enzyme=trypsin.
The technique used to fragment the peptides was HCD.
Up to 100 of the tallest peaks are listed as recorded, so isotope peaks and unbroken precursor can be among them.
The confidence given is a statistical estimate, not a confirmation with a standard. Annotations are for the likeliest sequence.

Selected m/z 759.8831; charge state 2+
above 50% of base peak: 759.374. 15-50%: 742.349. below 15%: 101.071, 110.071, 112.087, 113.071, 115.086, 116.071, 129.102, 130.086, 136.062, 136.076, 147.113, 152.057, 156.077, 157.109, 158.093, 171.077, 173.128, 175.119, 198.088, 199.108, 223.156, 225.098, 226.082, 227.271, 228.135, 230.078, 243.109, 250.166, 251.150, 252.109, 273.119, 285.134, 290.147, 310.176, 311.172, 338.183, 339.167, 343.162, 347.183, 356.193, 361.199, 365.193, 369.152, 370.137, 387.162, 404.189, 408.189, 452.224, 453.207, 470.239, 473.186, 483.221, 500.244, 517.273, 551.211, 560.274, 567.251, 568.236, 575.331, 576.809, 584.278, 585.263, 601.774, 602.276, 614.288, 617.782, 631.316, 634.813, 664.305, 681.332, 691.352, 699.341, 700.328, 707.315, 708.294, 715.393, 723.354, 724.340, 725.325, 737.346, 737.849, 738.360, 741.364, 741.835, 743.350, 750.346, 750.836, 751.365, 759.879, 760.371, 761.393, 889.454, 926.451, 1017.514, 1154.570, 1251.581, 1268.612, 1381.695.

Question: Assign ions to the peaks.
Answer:
101.071  immonium Q
110.071  immonium H
112.087  immonium R-NH3
157.109  y(1)-H2O
158.093  y(1)-NH3
175.119  y(1)
223.156  a(2)
251.150  b(2)
347.183  b(3)-H2O
365.193  b(3)
575.331  y(4)
634.813  y(10)^2
691.352  y(11)^2
751.365  precursor-NH3^2
759.879  precursor^2
889.454  y(7)
1017.514  y(8)
1154.570  y(9)
1251.581  y(10)-NH3
1268.612  y(10)
1381.695  y(11)

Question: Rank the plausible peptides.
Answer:
1. HLNHQQGETWLR | near certain, 99%